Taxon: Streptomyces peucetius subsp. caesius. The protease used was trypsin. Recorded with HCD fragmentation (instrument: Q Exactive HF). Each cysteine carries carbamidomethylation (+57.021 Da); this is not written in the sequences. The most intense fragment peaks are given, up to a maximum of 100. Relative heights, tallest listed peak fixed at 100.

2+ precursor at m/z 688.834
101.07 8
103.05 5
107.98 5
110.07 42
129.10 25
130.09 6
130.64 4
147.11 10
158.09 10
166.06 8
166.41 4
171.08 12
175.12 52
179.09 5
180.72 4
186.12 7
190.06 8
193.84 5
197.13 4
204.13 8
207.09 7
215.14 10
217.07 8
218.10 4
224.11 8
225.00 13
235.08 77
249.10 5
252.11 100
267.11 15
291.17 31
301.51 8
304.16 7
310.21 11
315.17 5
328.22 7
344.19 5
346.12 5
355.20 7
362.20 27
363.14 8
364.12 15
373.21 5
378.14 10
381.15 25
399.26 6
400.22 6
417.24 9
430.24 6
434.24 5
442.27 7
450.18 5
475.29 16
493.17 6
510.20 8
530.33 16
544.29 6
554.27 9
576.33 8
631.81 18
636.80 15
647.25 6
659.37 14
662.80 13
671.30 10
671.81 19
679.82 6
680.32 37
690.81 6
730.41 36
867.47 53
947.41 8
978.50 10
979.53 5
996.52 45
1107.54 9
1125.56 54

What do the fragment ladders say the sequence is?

At charge 2+, a precursor m/z of 688.834 gives a neutral mass of 1375.653 Da.

y series | from C-terminus | start H2O + H+ (19.018):
y1 175.12: +156.10 = R
y2 304.16: +129.04 = E
y3 417.24: +113.08 = L/I
y4 530.33: +113.09 = L/I
y5 659.37: +129.04 = E
y6 730.41: +71.04 = A
y7 867.47: +137.06 = H
y8 996.52: +129.05 = E
y9 1125.56: +129.04 = E
Final y -> MH+: 251.10 = a gap that fits H + N (order open)

With a proton (1.007) as the starting point, the b ladder from the N-terminus reads:
b2 252.11: +251.10 = a gap that fits H + N (order open)
b3 381.15: +129.04 = E
b4 510.20: +129.05 = E
b5 647.25: +137.05 = H

The steps fix {251.10}EEHAELLER, where a mass stands for residues that they leave open. Mass does not tell L from I, so L stands for either.

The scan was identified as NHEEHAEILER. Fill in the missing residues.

- NH: calculated 251.102, observed 251.10
Whole peptide: calculated 1375.648 Da, measured 1375.653.

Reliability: 99%
Assigned peaks:
Imm-H: 110.07
y1-NH3: 158.09
y1: 175.12
a2: 224.11
b2-NH3: 235.08
HE-H2O internal: 249.10
b2: 252.11
HE internal: 267.11
y2: 304.16
b3-H2O: 363.14
b3-NH3: 364.12
b3: 381.15
y3-NH3: 400.22
y3: 417.24
y7^2+: 434.24
b4-NH3: 493.17
b4: 510.20
y4: 530.33
y9-H2O^2+: 554.27
y10^2+: 631.81
b5: 647.25
y5: 659.37
p-NH3^2+: 680.32
y6: 730.41
y7: 867.47
y8-H2O: 978.50
y8: 996.52
y9-H2O: 1107.54
y9: 1125.56